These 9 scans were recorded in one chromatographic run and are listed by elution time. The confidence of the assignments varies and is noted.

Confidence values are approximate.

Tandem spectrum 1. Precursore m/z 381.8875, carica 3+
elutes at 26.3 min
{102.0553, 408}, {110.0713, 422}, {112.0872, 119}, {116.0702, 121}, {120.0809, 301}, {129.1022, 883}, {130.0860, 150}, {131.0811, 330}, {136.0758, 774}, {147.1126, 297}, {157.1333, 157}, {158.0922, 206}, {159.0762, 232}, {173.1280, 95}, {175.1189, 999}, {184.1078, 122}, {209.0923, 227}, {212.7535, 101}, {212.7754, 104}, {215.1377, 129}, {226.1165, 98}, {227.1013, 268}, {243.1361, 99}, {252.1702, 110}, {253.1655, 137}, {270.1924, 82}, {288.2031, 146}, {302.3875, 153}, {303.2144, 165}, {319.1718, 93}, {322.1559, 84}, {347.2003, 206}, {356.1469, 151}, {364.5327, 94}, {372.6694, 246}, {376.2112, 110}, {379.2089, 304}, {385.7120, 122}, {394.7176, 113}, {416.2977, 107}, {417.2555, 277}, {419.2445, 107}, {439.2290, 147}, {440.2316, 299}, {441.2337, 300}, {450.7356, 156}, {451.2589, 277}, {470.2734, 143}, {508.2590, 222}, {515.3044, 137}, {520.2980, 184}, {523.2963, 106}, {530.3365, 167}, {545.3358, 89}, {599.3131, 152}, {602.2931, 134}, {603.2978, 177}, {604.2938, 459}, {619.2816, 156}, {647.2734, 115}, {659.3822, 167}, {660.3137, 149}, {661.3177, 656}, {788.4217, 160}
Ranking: no confident match

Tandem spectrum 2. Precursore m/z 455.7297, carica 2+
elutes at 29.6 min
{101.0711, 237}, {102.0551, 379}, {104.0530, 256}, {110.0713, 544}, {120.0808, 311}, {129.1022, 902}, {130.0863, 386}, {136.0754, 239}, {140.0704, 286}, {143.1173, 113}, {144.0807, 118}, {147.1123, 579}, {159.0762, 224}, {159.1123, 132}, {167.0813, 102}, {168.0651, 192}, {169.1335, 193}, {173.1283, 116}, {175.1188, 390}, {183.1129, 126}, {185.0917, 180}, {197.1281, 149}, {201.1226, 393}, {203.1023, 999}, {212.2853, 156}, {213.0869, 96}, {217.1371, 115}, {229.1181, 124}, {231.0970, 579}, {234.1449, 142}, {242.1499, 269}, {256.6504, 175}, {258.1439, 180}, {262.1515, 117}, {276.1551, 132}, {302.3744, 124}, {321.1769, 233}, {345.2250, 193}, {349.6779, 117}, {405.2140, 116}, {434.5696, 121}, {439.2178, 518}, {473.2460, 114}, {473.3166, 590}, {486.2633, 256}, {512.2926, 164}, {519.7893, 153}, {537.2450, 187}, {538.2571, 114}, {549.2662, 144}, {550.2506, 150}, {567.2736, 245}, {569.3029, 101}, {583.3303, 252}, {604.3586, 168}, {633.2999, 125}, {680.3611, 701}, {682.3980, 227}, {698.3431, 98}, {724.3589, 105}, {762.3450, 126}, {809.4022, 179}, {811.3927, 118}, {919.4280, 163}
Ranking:
1. TEIQYEK (prob. 0.95)
Modified residues: none | Theoretical neutral mass: 909.4444 Da | Bond coverage: 6 of 6 | Order taken from the database: none
Marked peaks:
101.0711,imm(Q)
102.0551,imm(E)
129.1022,y(1)-H2O
130.0863,y(1)-NH3
136.0754,imm(Y)
147.1123,y(1)
203.1023,a(2)
213.0869,b(2)-H2O
231.0970,b(2)
258.1439,y(2)-H2O
276.1551,y(2)
405.2140,internal IQY
439.2178,y(3)
549.2662,y(4)-H2O
550.2506,y(4)-NH3
567.2736,y(4)
680.3611,y(5)
809.4022,y(6)

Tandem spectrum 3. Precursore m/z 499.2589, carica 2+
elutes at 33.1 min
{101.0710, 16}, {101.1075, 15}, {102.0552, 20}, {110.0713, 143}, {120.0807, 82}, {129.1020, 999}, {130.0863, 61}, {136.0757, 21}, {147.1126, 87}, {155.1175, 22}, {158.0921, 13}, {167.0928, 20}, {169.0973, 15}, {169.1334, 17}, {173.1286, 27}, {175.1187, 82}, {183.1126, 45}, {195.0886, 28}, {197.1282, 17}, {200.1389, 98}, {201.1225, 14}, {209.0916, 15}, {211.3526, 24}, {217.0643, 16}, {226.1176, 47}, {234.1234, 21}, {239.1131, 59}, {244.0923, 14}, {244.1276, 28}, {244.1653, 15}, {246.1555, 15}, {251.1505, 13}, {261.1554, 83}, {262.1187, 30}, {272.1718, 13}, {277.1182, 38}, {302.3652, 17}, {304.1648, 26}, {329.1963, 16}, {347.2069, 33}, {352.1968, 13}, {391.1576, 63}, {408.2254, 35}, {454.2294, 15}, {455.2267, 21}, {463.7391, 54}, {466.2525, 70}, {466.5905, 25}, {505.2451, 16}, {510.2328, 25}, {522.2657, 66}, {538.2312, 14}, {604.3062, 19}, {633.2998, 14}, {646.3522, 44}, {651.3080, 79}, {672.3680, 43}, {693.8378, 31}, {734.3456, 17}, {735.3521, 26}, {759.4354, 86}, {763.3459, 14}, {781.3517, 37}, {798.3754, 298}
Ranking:
1. AKFENFNK (prob. 0.98)
Modified residues: none | Theoretical neutral mass: 996.5029 Da | Bond coverage: 7 of 7 | Order taken from the database: none
Marked peaks:
101.1075,imm(K)
102.0552,imm(E)
120.0807,imm(F)
129.1020,y(1)-H2O
130.0863,y(1)-NH3
147.1126,y(1)
183.1126,b(2)-NH3
200.1389,b(2)
244.1276,y(2)-NH3
261.1554,y(2)
329.1963,b(3)-H2O
347.2069,b(3)
391.1576,internal FEN
408.2254,y(3)
455.2267,y(7)-NH3^2
463.7391,y(7)^2
522.2657,y(4)
538.2312,internal FENF
633.2998,y(5)-H2O
651.3080,y(5)
781.3517,y(6)-NH3
798.3754,y(6)

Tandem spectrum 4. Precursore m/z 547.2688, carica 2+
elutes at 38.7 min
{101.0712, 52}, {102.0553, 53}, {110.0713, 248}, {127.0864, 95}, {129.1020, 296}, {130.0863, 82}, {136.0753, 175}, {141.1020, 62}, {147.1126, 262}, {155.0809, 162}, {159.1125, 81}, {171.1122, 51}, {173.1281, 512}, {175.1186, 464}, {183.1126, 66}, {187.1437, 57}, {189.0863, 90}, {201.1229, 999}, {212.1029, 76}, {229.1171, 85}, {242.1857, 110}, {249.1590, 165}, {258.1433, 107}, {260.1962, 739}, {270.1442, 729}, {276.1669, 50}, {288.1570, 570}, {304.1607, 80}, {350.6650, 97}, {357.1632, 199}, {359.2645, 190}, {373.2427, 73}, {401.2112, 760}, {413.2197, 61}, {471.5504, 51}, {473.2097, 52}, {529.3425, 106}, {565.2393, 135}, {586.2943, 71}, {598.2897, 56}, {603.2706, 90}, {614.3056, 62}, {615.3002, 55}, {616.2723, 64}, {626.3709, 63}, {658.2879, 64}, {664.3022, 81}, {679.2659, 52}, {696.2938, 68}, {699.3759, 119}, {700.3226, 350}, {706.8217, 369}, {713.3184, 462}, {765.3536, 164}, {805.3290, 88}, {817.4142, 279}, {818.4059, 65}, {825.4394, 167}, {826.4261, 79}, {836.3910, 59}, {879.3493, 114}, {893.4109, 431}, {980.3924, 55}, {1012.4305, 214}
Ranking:
1. SLGATVC[+57.0215]ETR (prob. 0.95)
Modified residues: carbamidomethylation on C7 | Theoretical neutral mass: 1092.5234 Da | Bond coverage: 7 of 9 | Order taken from the database: S1-L2, C7-E8
Marked peaks:
102.0553,imm(E)
173.1281,a(2)
175.1186,y(1)
183.1126,b(2)-H2O
201.1229,b(2)
258.1433,b(3)
276.1669,y(2)
565.2393,y(4)
664.3022,y(5)
765.3536,y(6)
836.3910,y(7)
893.4109,y(8)

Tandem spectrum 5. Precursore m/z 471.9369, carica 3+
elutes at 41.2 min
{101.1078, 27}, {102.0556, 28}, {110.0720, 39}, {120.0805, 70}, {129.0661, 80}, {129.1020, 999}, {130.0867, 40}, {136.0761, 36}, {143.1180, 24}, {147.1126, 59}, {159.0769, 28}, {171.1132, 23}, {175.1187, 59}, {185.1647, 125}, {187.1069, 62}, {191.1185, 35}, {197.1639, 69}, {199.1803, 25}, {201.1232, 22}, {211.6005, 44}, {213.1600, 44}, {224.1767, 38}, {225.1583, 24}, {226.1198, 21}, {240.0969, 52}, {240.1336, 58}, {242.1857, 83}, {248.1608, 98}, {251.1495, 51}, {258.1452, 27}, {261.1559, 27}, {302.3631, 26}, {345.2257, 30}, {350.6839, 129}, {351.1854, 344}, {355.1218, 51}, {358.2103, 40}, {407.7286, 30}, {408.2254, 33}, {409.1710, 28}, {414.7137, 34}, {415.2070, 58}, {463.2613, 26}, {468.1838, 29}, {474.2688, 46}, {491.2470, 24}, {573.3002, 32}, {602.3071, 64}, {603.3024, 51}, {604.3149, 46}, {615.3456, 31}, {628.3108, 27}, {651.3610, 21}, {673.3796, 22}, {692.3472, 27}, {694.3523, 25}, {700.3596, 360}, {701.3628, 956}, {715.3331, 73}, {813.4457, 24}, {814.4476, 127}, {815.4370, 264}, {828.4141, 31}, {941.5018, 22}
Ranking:
1. GTVVMIPTFALHK (prob. 0.60)
Marked peaks:
101.1078,imm(K)
110.0720,imm(H)
120.0805,imm(F)
129.1020,y(1)-H2O
130.0867,y(1)-NH3
147.1126,y(1)
159.0769,b(2)
240.1336,b(3)-H2O
258.1452,b(3)
615.3456,y(5)
813.4457,y(7)

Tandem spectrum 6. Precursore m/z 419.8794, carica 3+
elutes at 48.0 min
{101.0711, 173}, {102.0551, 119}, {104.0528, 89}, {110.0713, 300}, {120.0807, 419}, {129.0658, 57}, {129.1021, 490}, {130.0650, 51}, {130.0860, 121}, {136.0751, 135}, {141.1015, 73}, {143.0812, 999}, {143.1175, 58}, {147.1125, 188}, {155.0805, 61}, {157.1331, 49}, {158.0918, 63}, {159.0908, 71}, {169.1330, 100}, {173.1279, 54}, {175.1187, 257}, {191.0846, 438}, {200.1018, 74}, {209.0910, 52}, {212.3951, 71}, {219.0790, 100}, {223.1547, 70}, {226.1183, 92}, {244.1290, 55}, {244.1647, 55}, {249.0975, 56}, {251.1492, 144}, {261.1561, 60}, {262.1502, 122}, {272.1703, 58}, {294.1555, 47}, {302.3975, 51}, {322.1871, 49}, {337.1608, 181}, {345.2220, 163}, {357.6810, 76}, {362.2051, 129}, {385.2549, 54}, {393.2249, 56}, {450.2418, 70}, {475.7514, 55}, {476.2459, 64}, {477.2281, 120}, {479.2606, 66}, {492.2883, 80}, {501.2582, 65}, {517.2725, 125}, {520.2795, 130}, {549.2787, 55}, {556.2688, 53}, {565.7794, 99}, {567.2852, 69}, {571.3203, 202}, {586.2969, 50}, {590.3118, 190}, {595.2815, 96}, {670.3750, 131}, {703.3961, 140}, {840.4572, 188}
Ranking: no peptide assigned

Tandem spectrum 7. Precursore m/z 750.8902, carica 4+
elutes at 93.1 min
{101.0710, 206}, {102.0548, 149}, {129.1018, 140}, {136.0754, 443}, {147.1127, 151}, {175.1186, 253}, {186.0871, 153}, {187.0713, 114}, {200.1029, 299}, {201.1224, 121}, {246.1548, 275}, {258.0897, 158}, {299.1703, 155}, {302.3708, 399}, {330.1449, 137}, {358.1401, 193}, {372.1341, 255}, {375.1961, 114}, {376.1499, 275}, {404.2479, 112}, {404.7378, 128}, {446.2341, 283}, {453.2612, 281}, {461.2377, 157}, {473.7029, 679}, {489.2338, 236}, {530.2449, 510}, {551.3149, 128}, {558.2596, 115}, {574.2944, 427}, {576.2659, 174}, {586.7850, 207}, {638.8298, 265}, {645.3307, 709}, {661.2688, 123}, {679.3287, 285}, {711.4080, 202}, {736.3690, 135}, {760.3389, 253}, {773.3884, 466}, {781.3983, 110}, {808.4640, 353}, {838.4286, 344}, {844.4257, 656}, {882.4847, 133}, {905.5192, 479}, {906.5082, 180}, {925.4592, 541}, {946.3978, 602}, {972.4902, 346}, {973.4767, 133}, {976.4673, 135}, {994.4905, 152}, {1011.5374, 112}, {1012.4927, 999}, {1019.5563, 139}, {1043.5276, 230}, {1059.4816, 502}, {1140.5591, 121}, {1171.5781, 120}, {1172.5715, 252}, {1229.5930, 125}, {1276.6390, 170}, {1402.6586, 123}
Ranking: not identified

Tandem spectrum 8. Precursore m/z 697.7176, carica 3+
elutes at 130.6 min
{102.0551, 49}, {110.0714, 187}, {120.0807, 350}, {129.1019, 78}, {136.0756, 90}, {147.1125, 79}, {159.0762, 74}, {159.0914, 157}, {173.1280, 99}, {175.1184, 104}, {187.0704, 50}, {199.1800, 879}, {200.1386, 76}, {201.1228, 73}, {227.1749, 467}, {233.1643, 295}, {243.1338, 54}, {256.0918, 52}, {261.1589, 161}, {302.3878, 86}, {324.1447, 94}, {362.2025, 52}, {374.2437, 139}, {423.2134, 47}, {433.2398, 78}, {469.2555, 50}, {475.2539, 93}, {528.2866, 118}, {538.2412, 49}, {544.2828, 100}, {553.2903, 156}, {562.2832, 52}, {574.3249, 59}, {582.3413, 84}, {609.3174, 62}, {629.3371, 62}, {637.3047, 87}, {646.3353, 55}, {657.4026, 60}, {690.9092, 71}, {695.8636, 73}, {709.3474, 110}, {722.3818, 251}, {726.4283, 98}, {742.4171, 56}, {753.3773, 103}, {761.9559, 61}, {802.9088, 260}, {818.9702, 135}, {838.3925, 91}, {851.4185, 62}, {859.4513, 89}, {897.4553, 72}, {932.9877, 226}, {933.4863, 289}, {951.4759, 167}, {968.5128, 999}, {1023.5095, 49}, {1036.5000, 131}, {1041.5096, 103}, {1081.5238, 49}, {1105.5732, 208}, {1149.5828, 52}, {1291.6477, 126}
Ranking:
1. LIFIVDVWHPELTPQQR (prob. 0.99)
Modified residues: none | Theoretical neutral mass: 2090.1313 Da | Bond coverage: 12 of 16 | Order taken from the database: P10-E11, P14-Q16
Marked peaks:
102.0551,imm(E)
110.0714,imm(H)
120.0807,imm(F)
159.0914,imm(W)
175.1184,y(1)
199.1800,a(2)
227.1749,b(2)
233.1643,internal IF-CO
243.1338,internal EL
261.1589,internal IF
324.1447,internal WH
374.2437,b(3)
423.2134,internal VWH
475.2539,internal FIVD
528.2866,y(4)
538.2412,internal DVWH
544.2828,y(9)-H2O^2
553.2903,y(9)^2
629.3371,y(5)
646.3353,y(10)^2
695.8636,y(11)^2
742.4171,y(6)
753.3773,y(12)^2
802.9088,y(13)^2
859.4513,y(14)^2
932.9877,y(15)^2
933.4863,y(15)^2 iso1
968.5128,y(8)
1105.5732,y(9)
1291.6477,y(10)
Apparently also in the isolation window: DASVAEAWLLGQEPYLSSR, 3+, precursor 698.02. Ions: b(2) 187.0704, y(6) 722.3818, y(7) 851.4185, y(9) 1036.5000, y(10) 1149.5828

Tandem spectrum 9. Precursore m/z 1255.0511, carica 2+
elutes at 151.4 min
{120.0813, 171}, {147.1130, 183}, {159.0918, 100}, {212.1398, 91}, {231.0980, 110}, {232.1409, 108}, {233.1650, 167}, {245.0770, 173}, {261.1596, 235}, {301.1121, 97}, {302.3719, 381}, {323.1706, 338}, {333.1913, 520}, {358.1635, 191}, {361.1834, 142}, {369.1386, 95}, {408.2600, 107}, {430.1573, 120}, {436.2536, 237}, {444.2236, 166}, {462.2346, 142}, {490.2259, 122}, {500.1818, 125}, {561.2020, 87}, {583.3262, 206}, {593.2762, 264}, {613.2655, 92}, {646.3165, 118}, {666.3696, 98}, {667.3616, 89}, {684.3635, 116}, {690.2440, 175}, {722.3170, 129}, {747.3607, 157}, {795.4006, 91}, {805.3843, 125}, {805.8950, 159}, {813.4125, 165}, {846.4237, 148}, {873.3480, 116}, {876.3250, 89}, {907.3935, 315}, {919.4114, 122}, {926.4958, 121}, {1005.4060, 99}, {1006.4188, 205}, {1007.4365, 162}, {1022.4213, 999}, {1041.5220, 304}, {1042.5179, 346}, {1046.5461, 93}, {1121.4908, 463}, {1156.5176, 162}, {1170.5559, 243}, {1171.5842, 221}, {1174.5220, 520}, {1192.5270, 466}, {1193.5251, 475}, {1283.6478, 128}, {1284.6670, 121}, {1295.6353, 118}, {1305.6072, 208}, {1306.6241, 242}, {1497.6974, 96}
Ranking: unassigned

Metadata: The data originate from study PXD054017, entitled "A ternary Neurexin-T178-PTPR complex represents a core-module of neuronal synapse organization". Species listed for the study: Mus musculus and Rattus norvegicus. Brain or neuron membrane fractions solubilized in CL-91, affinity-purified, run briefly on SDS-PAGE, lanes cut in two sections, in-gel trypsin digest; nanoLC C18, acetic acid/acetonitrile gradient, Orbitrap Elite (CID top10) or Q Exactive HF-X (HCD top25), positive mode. Experimental condition: material: brain membrane fraction; treatment: none (input membranes); method: Q Exactive HF-X, HCD top25. Digestion: trypsin. These are HCD spectra.